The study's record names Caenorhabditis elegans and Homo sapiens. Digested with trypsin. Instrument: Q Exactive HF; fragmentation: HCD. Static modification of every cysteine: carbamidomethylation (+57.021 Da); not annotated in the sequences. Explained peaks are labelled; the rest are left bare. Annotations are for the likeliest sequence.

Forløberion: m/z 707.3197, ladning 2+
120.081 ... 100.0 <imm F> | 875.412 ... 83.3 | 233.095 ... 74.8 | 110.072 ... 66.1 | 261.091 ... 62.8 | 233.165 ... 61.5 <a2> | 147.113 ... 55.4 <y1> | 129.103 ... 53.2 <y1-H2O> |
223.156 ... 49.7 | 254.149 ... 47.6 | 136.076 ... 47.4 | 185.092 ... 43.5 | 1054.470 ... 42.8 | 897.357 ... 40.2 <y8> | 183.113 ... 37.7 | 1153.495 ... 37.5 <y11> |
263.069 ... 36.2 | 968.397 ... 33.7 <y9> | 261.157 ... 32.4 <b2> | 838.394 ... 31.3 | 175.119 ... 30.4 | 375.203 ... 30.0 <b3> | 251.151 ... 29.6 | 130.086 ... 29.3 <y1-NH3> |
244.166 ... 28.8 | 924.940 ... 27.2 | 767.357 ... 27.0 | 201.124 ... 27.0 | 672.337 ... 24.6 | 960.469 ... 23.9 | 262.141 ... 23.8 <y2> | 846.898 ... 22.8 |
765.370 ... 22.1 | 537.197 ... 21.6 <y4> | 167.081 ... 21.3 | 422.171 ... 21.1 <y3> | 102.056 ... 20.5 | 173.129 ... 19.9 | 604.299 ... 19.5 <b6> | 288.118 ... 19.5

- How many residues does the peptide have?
  Number of residues: 13.

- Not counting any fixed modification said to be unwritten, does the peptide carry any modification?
  No modification to report.

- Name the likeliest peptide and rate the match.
  FLNAASSSVDCDK (high)

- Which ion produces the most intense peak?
  At m/z 120.081 the ion is imm F, which denotes the immonium ion of phenylalanine.

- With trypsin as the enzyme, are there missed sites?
  No site was missed.

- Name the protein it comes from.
  Exportin-4 (CELE_Y69A2AR.16, Q95XI7, Caenorhabditis elegans), residues 635 to 647.